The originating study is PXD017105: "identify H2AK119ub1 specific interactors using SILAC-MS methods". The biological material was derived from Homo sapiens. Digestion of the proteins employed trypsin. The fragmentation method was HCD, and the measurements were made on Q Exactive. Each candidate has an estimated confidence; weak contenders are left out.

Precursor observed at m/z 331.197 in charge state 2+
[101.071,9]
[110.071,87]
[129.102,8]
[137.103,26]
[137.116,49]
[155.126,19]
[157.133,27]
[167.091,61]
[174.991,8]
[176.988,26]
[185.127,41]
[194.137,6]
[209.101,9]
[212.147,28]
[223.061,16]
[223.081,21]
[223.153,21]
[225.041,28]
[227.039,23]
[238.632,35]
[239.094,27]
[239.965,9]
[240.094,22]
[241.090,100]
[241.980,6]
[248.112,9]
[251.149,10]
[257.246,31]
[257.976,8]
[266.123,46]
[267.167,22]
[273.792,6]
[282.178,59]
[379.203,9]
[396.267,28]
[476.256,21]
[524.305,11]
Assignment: GAHLAGK[+8.0142] [99%]
Bond coverage: 5 of 6; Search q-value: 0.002; From protein: Zinc finger protein 512B (ZNF512B, Q96KM6); Protein positions: 777-783; Taxon: Homo sapiens; Measured neutral mass: 660.379 Da; Residues whose order the peaks leave open: G1-A2
Fragment ions:
[101.071,9] <a2>
[110.071,87] <immonium H>
[129.102,8] <none>
[137.103,26] <none>
[137.116,49] <y1-H2O>
[155.126,19] <y1>
[157.133,27] <none>
[167.091,61] <none>
[174.991,8] <none>
[176.988,26] <none>
[185.127,41] <none>
[194.137,6] <y2-H2O>
[209.101,9] <none>
[212.147,28] <y2>
[223.061,16] <none>
[223.081,21] <none>
[223.153,21] <none>
[225.041,28] <none>
[227.039,23] <none>
[238.632,35] <none>
[239.094,27] <none>
[239.965,9] <none>
[240.094,22] <none>
[241.090,100] <none>
[241.980,6] <none>
[248.112,9] <b3-H2O>
[251.149,10] <none>
[257.246,31] <none>
[257.976,8] <none>
[266.123,46] <b3>
[267.167,22] <y5²⁺>
[273.792,6] <none>
[282.178,59] <none>
[379.203,9] <b4>
[396.267,28] <y4>
[476.256,21] <none>
[524.305,11] <none>